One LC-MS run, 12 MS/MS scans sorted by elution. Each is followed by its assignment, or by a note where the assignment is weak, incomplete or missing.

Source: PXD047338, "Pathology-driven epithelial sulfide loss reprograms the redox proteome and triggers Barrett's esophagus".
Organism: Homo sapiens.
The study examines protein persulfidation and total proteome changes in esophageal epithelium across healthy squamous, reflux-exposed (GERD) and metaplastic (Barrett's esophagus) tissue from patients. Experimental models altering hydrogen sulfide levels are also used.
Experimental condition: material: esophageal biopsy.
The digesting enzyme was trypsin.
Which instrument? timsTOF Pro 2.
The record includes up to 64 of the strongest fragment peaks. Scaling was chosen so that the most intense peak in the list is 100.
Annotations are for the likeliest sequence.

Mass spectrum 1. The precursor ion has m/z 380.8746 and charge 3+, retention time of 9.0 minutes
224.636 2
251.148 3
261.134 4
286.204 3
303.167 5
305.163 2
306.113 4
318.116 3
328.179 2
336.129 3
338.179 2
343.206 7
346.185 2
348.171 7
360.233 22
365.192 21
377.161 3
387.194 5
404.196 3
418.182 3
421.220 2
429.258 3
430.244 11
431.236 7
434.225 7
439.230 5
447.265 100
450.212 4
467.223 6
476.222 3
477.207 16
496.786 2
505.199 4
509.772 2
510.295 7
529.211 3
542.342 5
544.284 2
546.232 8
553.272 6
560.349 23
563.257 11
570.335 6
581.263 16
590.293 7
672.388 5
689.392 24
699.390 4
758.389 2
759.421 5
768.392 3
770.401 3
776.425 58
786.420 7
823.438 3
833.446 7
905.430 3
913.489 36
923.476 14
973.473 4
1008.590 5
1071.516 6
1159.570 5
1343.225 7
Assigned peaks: {"y3": 360.233, "y4": 447.265, "y5": 560.349, "y6": 689.392, "y7": 776.425, "y8": 913.489, "y8+++": 305.163, "b3": 365.192, "b5": 581.263, "y3-NH3": 343.206, "y4-H2O": 429.258, "y4-NH3": 430.244, "y5-H2O": 542.342, "b5-H2O": 563.257, "a5": 553.272, "int LH": 251.148, "int LHS": 338.179, "int LHSE": 467.223}
Suggested sequence: NLHSEISGKR (99%)
Mods: none
Monoisotopic mass: 1139.6047 Da
Explained intensity: 62%
Bond coverage: 6 of 9
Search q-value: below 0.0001

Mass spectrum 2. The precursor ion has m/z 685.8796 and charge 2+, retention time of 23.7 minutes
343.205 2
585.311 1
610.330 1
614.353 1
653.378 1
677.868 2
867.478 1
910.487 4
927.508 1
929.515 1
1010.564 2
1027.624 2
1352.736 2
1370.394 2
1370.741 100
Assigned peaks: {"y3": 343.205, "y9": 927.508, "y5-NH3": 610.330, "y9-NH3": 910.487, "p": 1370.741}
Suggested sequence: GSSLVGATAQRPAR (60%)

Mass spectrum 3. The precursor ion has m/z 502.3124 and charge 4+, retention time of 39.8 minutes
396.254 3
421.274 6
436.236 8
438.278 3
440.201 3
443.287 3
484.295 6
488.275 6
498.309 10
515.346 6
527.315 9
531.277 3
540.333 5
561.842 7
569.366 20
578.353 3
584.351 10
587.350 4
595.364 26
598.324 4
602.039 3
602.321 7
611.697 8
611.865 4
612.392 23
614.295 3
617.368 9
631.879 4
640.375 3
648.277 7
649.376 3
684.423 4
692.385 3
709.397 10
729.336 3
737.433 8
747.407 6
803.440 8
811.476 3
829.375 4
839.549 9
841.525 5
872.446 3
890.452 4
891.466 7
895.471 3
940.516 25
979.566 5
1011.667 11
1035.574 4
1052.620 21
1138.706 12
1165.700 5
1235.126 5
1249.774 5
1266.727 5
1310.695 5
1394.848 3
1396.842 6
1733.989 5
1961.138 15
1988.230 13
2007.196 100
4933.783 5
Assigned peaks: {"y4": 515.346, "y5": 612.392, "b6": 640.375, "b11++": 569.366, "b13": 1394.848, "y4-NH3": 498.309, "y5-NH3": 595.364, "y9-NH3": 1052.620, "y10-NH3": 1165.700, "int PRAL": 438.278}
Suggested sequence: VMLPKAALLVTTRPRALR (60%)

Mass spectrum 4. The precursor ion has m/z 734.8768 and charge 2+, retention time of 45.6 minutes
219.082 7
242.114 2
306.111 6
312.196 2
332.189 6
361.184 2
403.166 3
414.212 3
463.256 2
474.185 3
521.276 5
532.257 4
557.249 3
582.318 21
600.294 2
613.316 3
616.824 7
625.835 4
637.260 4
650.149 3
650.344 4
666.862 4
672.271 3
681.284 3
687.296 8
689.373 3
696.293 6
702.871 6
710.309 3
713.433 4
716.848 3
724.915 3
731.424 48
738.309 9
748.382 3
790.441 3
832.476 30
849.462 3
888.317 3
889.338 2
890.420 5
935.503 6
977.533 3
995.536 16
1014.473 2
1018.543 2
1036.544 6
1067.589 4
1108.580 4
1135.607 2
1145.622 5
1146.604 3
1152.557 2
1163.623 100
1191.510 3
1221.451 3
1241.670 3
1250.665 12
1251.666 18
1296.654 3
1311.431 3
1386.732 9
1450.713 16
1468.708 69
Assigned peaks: {"y7": 731.424, "y8": 832.476, "y9": 995.536, "y11": 1163.623, "y11++": 582.318, "y12": 1250.665, "y12++": 625.835, "b2": 219.082, "b3": 306.111, "b4": 403.166, "b6": 637.260, "b7": 738.309, "y7-H2O": 713.433, "y9-H2O": 977.533, "y11-H2O": 1145.622, "y11-NH3": 1146.604, "y12-H2O++": 616.824, "b3-CH4SO": 242.114, "p-CH4SO++": 702.871, "y12 M+1": 1251.666}
Suggested sequence: M(+15.99)ASPAYTPLTTTAK (90%)
Mods: oxidation on M1
Monoisotopic mass: 1467.7279 Da
Explained intensity: 57%
Bond coverage: 6 of 13
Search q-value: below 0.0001

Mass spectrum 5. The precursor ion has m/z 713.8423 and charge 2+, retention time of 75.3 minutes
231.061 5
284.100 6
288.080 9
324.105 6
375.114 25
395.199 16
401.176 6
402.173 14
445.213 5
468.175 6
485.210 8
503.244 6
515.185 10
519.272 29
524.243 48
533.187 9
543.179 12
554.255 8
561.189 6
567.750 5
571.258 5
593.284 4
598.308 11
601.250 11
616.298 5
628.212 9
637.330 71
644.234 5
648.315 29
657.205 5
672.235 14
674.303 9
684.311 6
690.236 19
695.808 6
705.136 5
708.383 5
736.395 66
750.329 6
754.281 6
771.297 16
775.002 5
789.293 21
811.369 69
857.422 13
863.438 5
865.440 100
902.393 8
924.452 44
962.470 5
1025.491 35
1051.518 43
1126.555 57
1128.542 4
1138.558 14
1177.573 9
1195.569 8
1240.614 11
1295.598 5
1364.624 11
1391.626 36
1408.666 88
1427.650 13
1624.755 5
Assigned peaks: {"y4": 519.272, "y5": 648.315, "y6": 811.369, "y7": 924.452, "y8": 1025.491, "y9": 1126.555, "y10": 1240.614, "b3": 402.173, "b5": 616.298, "y3-NH3": 445.213, "b2-NH3": 284.100, "b4-H2O": 485.210, "b5-H2O": 598.308}
Suggested sequence: WNTTLYEGTWR (99%)
Mods: none
Monoisotopic mass: 1425.6677 Da
Explained intensity: 28%
Bond coverage: 7 of 10
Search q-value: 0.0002
Likely co-fragmented peptide: DDGSWEVIEGYR (2+), giving b2 231.061, b3 288.080, b4 375.114, y3 395.199, y4 524.243, b5 561.189, y5 637.330, b6 690.236, y6 736.395, y7 865.440, y8 1051.518, y10 1195.569

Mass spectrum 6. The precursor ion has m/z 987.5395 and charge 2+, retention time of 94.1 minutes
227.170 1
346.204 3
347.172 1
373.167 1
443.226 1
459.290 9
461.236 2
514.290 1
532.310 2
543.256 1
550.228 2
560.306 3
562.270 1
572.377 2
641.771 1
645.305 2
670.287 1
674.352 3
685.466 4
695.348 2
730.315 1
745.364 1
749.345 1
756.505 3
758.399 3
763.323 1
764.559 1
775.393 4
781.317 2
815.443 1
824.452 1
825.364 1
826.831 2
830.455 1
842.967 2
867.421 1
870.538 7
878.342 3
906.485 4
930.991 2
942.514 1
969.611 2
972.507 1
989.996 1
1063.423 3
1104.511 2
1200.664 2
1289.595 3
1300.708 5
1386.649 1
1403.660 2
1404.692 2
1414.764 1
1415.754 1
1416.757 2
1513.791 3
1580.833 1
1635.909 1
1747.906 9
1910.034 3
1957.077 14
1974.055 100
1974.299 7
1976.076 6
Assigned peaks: {"y3": 346.204, "y4": 459.290, "y5": 572.377, "y6": 685.466, "y7": 756.505, "y8": 870.538, "y9": 969.611, "y12": 1300.708, "y13": 1414.764, "y16": 1747.906, "y17++": 930.991, "b4": 461.236, "b5": 560.306, "b6": 674.352, "b7": 775.393, "b10": 1104.511, "b12": 1289.595, "b4-H2O": 443.226, "p": 1974.055}
Suggested sequence: ILSM(+15.99)VNTDDVNAIILAQK (99%)
Mods: oxidation on M4
Monoisotopic mass: 1973.0503 Da
Explained intensity: 63%
Bond coverage: 13 of 17
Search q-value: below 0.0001

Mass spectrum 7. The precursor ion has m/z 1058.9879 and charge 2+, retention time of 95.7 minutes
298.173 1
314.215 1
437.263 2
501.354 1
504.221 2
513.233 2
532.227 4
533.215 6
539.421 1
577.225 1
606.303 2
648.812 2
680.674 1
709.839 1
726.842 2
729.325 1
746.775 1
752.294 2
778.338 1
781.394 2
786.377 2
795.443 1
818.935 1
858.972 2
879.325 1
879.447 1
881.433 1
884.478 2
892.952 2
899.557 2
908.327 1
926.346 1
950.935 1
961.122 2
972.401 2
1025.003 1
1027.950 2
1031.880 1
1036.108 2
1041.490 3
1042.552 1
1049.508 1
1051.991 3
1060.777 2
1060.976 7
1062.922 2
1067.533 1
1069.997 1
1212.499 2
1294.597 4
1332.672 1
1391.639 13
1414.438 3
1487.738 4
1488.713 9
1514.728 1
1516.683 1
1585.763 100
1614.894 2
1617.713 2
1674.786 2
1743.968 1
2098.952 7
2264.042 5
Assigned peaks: {"y13": 1294.597, "y14": 1391.639, "y15": 1488.713, "y16": 1585.763, "b4": 532.227, "y10-H2O++": 513.233, "y18-H2O++": 950.935, "a4": 504.221}
Suggested sequence: (-17.03)-QSWFPPPPPGYNASSSTGTR (60%)

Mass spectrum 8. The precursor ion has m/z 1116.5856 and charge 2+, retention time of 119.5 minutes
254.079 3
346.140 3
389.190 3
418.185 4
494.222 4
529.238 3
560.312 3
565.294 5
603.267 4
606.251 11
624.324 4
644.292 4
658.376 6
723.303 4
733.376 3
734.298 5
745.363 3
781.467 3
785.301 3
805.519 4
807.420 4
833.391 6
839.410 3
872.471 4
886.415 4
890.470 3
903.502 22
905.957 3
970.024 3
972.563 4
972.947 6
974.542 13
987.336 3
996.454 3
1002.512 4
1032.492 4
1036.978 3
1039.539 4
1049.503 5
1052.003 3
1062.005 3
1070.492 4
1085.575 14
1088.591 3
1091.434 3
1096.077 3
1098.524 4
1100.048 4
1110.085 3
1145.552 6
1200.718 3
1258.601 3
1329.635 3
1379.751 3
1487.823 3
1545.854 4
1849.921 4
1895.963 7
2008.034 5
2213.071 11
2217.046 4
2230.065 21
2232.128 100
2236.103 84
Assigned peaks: {"y7": 903.502, "y8": 974.542, "y10": 1200.718, "y13": 1487.823, "b3": 389.190, "b7": 745.363, "b11": 1145.552, "b9-NH3": 886.415}
Suggested sequence: LM(+15.99)QADLGGTEILAPLQNIYR (90%)
Mods: oxidation on M2
Monoisotopic mass: 2231.1620 Da
Explained intensity: 11%
Bond coverage: 6 of 19
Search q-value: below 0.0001

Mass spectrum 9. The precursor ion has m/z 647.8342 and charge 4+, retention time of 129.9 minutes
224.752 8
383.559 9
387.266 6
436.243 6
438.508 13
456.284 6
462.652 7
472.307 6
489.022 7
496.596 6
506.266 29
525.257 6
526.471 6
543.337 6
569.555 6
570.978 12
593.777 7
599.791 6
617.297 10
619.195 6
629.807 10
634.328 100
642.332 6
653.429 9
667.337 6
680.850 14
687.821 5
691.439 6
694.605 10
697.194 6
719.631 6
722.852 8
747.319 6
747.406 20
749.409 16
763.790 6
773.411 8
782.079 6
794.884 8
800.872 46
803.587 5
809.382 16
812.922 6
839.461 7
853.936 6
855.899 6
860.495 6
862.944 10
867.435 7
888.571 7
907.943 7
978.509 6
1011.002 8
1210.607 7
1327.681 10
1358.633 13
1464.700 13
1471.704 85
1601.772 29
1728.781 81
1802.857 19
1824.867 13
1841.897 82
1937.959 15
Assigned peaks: {"y4": 506.266, "y5": 634.328, "y6": 747.406, "y7": 860.495, "b10++": 593.777, "b12": 1358.633, "b13": 1471.704, "b14++": 800.872, "b15": 1728.781, "b16": 1841.897, "y5-NH3": 617.297, "b15-H2O++": 855.899, "b16-NH3": 1824.867, "b17-NH3": 1937.959}
Suggested sequence: SEEDRNRDLATALEQLLQAYPR (90%)
Mods: none
Monoisotopic mass: 2587.2990 Da
Explained intensity: 55%
Bond coverage: 8 of 21
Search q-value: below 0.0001

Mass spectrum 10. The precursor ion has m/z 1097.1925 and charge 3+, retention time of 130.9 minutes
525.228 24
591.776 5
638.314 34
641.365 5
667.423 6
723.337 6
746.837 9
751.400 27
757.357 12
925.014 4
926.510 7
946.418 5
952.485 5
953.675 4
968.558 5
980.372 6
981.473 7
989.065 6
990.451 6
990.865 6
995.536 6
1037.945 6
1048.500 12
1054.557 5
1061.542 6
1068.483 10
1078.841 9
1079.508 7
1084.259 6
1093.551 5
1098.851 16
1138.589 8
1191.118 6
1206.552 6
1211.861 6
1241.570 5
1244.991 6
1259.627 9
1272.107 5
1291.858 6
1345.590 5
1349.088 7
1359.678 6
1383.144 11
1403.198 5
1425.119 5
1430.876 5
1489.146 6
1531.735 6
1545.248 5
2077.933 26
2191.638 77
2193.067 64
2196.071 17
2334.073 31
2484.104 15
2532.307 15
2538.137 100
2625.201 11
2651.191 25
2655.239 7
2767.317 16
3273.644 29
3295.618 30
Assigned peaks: {"y13++": 746.837, "y19": 2077.933, "y23++": 1241.570, "y26++": 1383.144, "b5": 525.228, "b6": 638.314, "b7": 751.400, "y9-H2O": 1048.500, "b11-NH3": 1138.589, "b25-NH3": 2538.137}
Suggested sequence: (-17.03)-QGENLILGFSIGGGIDQDPSQNPFSEDKTDK (60%)

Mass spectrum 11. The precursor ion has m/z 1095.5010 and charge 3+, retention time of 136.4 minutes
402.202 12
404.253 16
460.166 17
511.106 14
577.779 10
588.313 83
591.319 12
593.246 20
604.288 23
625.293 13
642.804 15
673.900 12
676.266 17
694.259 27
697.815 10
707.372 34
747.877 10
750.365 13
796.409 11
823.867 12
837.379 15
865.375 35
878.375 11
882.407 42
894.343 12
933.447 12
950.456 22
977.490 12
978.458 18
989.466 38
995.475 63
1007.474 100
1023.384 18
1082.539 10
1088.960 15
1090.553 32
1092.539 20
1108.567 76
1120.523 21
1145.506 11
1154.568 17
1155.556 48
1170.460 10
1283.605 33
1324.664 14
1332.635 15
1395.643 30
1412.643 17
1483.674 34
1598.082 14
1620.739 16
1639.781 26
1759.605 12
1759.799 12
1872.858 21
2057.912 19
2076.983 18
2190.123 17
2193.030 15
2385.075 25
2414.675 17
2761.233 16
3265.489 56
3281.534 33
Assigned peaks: {"y9": 977.490, "y19++": 1088.960, "y20++": 1145.506, "y23++": 1332.635, "b8": 882.407, "b9": 995.475, "b10": 1108.567, "b12": 1324.664, "y18-H2O": 2057.912, "y21-H2O": 2385.075, "y24-H2O": 2761.233, "b8-NH3": 865.375, "b9-NH3": 978.458, "b10-H2O": 1090.553}
Suggested sequence: SGTIFDNFLITDDEEYADNFGKATWGETK (60%)

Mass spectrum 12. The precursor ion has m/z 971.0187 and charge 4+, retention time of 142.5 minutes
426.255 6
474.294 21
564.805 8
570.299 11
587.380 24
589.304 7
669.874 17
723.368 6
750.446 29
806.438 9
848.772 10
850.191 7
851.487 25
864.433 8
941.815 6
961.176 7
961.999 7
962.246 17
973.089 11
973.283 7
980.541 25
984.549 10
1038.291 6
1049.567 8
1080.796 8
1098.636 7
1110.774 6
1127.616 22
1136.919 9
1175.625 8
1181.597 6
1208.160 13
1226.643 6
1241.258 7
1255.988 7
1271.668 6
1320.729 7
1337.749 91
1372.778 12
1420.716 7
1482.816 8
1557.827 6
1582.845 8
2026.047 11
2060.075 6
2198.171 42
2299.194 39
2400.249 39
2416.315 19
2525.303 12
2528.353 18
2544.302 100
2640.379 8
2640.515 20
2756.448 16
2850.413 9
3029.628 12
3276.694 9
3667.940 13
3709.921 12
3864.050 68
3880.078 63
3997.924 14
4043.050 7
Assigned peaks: {"y4": 474.294, "y5": 587.380, "y6": 750.446, "y7": 851.487, "y7++": 426.255, "y8": 980.541, "y9": 1127.616, "y11": 1337.749, "y19": 2198.171, "y20": 2299.194, "y21": 2400.249, "y22": 2528.353, "b8": 984.549, "b13": 1582.845, "b18": 2060.075, "b21++": 1208.160, "b22": 2544.302, "b22+++": 848.772, "y11-NH3": 1320.729, "b27-NH3++": 1557.827, "b28-H2O": 3276.694}
Suggested sequence: VLETKWNLLQQQTTTTSSKNLEPLFETYLSVLR (90%)
Mods: none
Monoisotopic mass: 3880.0622 Da
Explained intensity: 51%
Bond coverage: 14 of 32
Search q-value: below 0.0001